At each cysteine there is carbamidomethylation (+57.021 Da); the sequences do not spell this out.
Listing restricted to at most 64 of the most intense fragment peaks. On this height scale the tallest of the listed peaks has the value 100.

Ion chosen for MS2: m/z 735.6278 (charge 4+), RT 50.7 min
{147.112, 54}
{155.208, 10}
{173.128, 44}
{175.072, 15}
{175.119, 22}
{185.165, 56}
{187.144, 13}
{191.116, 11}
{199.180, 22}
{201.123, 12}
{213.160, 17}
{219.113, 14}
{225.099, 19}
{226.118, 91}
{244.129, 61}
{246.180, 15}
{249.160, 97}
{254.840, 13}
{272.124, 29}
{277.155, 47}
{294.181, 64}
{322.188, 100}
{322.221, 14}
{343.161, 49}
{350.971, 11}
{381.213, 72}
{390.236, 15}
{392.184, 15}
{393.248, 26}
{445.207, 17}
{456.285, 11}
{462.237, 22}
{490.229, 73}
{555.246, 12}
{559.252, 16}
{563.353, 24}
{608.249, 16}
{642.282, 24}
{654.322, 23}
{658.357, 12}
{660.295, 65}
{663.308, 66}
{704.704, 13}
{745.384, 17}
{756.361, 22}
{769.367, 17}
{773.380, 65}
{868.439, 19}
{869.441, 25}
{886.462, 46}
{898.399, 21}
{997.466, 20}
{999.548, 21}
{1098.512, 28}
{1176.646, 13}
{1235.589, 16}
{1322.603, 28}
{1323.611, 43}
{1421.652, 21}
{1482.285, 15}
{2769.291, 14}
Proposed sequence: DSNKNTLIIYLDKVSHTVEDCLSFK
Confidence: 0.99
Could also be: none
PTMs: only the fixed ones | Chemical formula: C129H207N33O43S | Precursor mass error: +2.5 ppm | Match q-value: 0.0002 | Species: Bos taurus | Precursor neutral mass: 2938.482 Da | Stretches of unproven order: D1-K4, Y10-V14, S15-H16, E19-D20, C21-L22
Fragment ions: 147.112 y1, 294.181 y2, 381.213 y3, 654.322 y5, 898.399 y7, 997.466 y8, 1098.512 y9, 1322.603 y11, 445.207 b4, 559.252 b5, 660.295 b6, 773.380 b7, 886.462 b8, 999.548 b9, 277.155 y2-NH3, 490.229 y8-H2O 2+, 642.282 b6-H2O, 869.441 b8-NH3, 175.072 a2, 745.384 a7, 173.128 internal TV-CO, 201.123 internal TV, 225.099 internal SH, 244.129 internal DK, 390.236 internal IIY, 392.184 internal YLD, 456.285 internal LDKV, 1323.611 y11 13C

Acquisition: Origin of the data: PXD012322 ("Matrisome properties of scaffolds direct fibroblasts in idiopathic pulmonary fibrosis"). The analysed material came from Homo sapiens. Sample conditions: clinical group: healthy. The digestion used trypsin. Fragmentation by HCD; spectra measured on Q Exactive.